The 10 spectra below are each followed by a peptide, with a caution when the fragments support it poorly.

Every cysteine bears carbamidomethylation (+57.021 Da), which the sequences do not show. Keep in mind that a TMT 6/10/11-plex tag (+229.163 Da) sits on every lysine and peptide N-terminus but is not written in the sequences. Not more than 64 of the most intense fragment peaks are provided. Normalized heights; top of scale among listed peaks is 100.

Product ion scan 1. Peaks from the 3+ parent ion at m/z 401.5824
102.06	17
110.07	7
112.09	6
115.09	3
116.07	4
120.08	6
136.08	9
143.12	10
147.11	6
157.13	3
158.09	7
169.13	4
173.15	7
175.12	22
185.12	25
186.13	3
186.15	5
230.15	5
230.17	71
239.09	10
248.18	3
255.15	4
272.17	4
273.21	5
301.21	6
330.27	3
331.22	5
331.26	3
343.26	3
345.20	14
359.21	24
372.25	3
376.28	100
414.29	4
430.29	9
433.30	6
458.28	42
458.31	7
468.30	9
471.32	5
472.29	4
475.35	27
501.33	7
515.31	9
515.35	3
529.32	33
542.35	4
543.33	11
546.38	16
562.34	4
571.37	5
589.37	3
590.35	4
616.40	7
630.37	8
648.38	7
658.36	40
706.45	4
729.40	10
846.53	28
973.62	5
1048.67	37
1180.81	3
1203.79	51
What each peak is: 175.12 y1 +R, 331.22 y2 +R, 430.29 y3 +V, 501.33 y4 +A, 301.21 b1 +A, 543.33 b3 +EL, 630.37 b4 +S, 158.09 y1-NH3, 273.21 a1, 515.35 a3, 102.06 Imm-E, 112.09 Imm-R-NH3, 230.17 intact tag
Candidate sequences:
  AELSAAVRR via the M+1 peak [fair]
  VMLEAVRR [speculative]
The fragments do not clearly separate these candidates.

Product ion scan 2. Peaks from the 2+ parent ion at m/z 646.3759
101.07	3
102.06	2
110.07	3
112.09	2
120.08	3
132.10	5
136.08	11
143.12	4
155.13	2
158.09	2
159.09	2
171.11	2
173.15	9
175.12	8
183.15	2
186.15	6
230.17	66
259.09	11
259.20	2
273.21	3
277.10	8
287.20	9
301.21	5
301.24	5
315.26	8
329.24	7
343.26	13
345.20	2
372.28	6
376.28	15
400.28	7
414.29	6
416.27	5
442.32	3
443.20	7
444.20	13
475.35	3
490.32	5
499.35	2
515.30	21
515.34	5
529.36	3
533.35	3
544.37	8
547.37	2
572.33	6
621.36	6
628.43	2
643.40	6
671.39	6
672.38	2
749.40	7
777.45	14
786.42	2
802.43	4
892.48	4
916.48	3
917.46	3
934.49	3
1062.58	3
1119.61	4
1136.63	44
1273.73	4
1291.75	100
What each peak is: 376.28 y1 +K, 490.32 y2 +N, 621.36 y3 +M, 777.45 y5 +GV, 892.48 y6 +D, 400.28 b2 +GL, 515.30 b3 +D, 572.33 b4 +G, 671.39 b5 +V, 802.43 b6 +M, 916.48 b7 +N, 259.20 a1, 372.28 a2, 643.40 a5, 1291.75 precursor, 230.17 intact tag
Candidate sequences:
  GLDGVMNK [firm]
Mass error: +0.1 ppm | Matched intensity: 50% | Bond coverage: 6 of 7 | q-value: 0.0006 | Specificity: one end was not made by the enzyme | Order taken from the database: G1-L2

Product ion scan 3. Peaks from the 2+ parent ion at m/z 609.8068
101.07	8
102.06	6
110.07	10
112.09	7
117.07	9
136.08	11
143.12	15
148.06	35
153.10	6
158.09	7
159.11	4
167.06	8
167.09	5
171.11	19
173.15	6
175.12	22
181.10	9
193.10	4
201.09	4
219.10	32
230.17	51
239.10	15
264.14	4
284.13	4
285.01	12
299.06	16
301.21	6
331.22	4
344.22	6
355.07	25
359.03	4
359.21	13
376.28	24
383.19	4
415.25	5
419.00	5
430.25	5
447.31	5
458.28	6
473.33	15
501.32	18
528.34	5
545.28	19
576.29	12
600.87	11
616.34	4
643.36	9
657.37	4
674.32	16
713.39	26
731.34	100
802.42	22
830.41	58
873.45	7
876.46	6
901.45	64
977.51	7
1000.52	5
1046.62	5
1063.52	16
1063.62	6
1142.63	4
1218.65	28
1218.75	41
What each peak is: 148.06 y1 +E, 219.10 y2 +A, 301.21 b1 +A, 430.25 b2 +E, 545.28 b3 +D, 674.32 b4 +E, 731.34 b5 +G, 830.41 b6 +V, 901.45 b7 +A, 1000.52 b8 +V, 201.09 y2-H2O, 802.42 a6, 873.45 a7, 102.06 Imm-E, 230.17 intact tag
Candidate sequences:
  AEDEGVAVAE [firm]
Mass error: +1.0 ppm | Matched intensity: 45% | Bond coverage: 9 of 9 | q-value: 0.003 | Specificity: one end was not made by the enzyme | Order taken from the database: none

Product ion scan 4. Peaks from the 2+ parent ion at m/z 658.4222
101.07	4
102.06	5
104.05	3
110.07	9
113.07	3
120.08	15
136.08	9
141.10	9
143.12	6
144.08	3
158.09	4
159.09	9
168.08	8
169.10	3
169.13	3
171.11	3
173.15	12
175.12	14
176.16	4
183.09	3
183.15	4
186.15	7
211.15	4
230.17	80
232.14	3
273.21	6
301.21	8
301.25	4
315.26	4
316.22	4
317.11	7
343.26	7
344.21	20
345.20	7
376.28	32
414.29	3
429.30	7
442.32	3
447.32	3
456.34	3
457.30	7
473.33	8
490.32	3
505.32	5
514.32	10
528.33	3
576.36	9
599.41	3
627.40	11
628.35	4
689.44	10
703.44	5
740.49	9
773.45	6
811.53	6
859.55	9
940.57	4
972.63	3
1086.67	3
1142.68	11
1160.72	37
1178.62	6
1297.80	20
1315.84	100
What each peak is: 376.28 y1 +K, 505.32 y2 +E, 576.36 y3 +A, 689.44 y4 +L, 859.55 y6 +GL, 972.63 y7 +L, 344.21 b1 +N, 457.30 b2 +L, 514.32 b3 +G, 627.40 b4 +L, 740.49 b5 +L, 811.53 b6 +A, 940.57 b7 +E, 316.22 a1, 429.30 a2, 599.41 a4, 1315.84 precursor, 102.06 Imm-E, 230.17 intact tag
Candidate sequences:
  NLGLLAEK [firm]
Mass error: +1.6 ppm | Matched intensity: 53% | Bond coverage: 7 of 7 | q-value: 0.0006 | Specificity: one end was not made by the enzyme | Order taken from the database: none

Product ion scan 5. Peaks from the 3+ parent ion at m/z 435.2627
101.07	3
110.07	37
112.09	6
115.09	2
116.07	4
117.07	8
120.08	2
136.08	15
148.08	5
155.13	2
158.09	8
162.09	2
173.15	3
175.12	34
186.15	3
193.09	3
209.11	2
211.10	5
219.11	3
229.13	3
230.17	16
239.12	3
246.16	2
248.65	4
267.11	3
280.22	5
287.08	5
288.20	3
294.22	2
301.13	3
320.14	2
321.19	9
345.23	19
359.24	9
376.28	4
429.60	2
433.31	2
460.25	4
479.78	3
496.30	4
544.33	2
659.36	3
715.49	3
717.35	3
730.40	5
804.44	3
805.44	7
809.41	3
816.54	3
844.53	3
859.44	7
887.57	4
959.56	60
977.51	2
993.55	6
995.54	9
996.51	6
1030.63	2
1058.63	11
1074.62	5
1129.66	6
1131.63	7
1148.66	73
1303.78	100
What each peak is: 175.12 y1 +R, 246.16 y2 +A, 345.23 y3 +V, 460.25 y4 +D, 717.35 y6 +QE, 294.22 b1^2+ +K, 715.49 b2 +Q, 844.53 b3 +E, 959.56 b4 +D, 1058.63 b5 +V, 1129.66 b6 +A, 158.09 y1-NH3, 229.13 y2-NH3, 816.54 a3, 1030.63 a5, 1303.78 precursor, 101.07 Imm-Q, 112.09 Imm-R-NH3, 230.17 intact tag
Candidate sequences:
  KQEDVAR [firm]
Mass error: +0.1 ppm | Matched intensity: 49% | Bond coverage: 6 of 6 | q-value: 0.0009 | Specificity: one end was not made by the enzyme | Order taken from the database: none

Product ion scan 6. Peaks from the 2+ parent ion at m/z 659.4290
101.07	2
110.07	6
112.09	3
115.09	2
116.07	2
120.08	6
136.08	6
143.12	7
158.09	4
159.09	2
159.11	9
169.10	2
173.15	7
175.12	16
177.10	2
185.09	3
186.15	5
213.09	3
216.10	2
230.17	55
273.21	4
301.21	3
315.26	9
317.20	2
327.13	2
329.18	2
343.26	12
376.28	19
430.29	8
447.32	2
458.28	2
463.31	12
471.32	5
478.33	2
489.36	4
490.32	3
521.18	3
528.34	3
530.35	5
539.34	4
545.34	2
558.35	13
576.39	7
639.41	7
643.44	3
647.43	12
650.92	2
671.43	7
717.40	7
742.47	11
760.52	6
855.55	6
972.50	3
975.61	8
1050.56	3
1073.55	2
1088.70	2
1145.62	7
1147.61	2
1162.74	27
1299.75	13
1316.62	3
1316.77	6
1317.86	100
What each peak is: 376.28 y1 +K, 463.31 y2 +S, 576.39 y3 +I, 647.43 y4 +A, 760.52 y5 +I, 975.61 y7 +SQ, 343.26 b1 +L, 430.29 b2 +S, 558.35 b3 +Q, 671.43 b4 +I, 742.47 b5 +A, 855.55 b6 +I, 315.26 a1, 530.35 a3, 643.44 a4, 650.92 precursor-NH3^2+, 1317.86 precursor, 329.18 int SQI, 101.07 Imm-Q, 230.17 intact tag
Candidate sequences:
  LSQIAISK [firm]
Mass error: +0.1 ppm | Matched intensity: 59% | Bond coverage: 7 of 7 | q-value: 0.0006 | Specificity: one end was not made by the enzyme | Order taken from the database: none

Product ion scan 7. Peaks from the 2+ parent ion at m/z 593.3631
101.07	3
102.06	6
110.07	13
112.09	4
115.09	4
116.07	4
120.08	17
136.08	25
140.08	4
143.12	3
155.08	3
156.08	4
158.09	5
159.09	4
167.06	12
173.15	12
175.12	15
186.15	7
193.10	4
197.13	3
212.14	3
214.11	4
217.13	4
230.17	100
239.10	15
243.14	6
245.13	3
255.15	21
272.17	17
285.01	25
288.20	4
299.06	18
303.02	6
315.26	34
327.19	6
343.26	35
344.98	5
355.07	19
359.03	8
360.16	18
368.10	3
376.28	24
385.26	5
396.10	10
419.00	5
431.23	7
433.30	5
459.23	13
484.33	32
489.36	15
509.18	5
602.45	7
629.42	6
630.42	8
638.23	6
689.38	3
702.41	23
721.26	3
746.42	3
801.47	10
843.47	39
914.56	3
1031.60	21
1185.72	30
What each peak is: 175.12 y1 +R, 272.17 y2 +P, 385.26 y3 +I, 484.33 y4 +V, 746.42 y6 +FD, 843.47 y7 +P, 343.26 b1 +I, 702.41 b4 +PFD, 801.47 b5 +V, 914.56 b6 +I, 158.09 y1-NH3, 255.15 y2-NH3, 315.26 a1, 1185.72 precursor, 360.16 int PFD, 459.23 int PFDV, 112.09 Imm-R-NH3, 120.08 Imm-F, 230.17 intact tag
Candidate sequences:
  IPFDVIPR [firm]
Mass error: -0.3 ppm | Matched intensity: 54% | Bond coverage: 6 of 7 | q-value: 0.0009 | Specificity: one end was not made by the enzyme | Order taken from the database: F3-D4

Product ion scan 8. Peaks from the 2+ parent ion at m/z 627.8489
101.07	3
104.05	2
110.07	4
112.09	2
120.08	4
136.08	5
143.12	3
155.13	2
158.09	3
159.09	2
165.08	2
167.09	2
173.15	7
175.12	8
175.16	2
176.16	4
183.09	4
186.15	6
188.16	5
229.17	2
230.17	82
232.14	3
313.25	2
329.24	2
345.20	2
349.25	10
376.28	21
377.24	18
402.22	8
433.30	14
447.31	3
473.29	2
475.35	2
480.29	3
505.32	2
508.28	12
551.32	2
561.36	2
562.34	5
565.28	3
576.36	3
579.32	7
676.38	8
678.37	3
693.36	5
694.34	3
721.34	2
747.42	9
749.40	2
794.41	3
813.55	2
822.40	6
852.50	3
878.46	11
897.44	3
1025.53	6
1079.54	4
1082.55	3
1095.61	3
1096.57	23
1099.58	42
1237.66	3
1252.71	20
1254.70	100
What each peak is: 376.28 y1 +K, 433.30 y2 +G, 562.34 y3 +Q[Deamidated], 676.38 y4 +N, 747.42 y5 +A, 878.46 y6 +M, 377.24 b1 +F, 508.28 b2 +M, 579.32 b3 +A, 693.36 b4 +N, 822.40 b5 +Q[Deamidated], 349.25 a1, 480.29 a2, 551.32 a3, 794.41 a5, 1254.70 precursor, 104.05 Imm-M, 120.08 Imm-F, 230.17 intact tag
Candidate sequences:
  FMANQ[Deamidated]GK [firm]
Mass error: -0.9 ppm | Matched intensity: 59% | Bond coverage: 6 of 6 | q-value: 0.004 | Order taken from the database: none

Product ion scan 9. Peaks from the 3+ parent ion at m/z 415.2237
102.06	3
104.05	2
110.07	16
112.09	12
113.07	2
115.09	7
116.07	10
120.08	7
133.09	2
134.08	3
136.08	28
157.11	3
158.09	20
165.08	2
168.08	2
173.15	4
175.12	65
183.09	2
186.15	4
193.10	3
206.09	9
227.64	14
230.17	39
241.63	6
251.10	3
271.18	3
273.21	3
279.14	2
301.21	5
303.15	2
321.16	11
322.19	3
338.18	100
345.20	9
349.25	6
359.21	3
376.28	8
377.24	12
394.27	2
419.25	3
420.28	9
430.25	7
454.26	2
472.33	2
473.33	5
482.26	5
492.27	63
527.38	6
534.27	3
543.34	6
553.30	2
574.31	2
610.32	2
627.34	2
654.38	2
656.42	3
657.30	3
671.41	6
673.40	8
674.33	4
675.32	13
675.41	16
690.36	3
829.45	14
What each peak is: 175.12 y1 +R, 419.25 y3 +ML, 534.27 y4 +D, 690.36 y6 +GV, 345.20 b1 +D, 482.26 b2 +H, 241.63 b2^2+, 553.30 b3 +A, 610.32 b4 +G, 157.11 y1-H2O, 158.09 y1-NH3, 271.18 y2-NH3, 454.26 a2, 104.05 Imm-M, 110.07 Imm-H, 112.09 Imm-R-NH3, 230.17 intact tag
Candidate sequences:
  DHAGVDMLR via the M+1 peak [good]
Matched intensity: 31% | Bond coverage: 7 of 8 | Order taken from the database: M7-L8

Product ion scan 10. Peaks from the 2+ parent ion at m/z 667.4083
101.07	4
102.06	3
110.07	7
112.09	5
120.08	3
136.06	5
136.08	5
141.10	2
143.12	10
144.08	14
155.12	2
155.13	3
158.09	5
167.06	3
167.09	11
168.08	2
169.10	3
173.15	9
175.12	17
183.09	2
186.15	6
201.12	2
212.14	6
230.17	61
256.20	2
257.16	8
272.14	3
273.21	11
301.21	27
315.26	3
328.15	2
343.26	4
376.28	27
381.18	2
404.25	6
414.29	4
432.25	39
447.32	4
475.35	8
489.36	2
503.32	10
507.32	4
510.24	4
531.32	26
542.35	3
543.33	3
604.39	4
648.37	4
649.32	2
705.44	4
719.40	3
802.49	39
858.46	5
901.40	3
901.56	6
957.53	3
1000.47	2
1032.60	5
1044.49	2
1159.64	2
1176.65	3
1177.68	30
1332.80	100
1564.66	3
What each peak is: 376.28 y1 +K, 475.35 y2 +V, 604.39 y3 +E, 705.44 y4 +T, 802.49 y5 +P, 901.56 y6 +V, 1032.60 y7 +M, 301.21 b1 +A, 432.25 b2 +M, 531.32 b3 +V, 858.46 b6 +PTE, 957.53 b7 +V, 273.21 a1, 404.25 a2, 503.32 a3, 1332.80 precursor, 328.15 int PTE, 102.06 Imm-E, 230.17 intact tag
Candidate sequences:
  AMVPTEVK via the M+1 peak [good]
Matched intensity: 63% | Bond coverage: 7 of 7 | Order taken from the database: none

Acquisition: Sample source (organism): Cupriavidus necator H16. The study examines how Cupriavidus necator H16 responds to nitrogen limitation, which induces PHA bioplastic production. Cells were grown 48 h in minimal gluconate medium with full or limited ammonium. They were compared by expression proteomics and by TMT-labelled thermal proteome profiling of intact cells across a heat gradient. Protein digestion was performed with trypsin. Measured on Q Exactive. Fragments with a clear isotope pattern were recalculated as singly charged ions.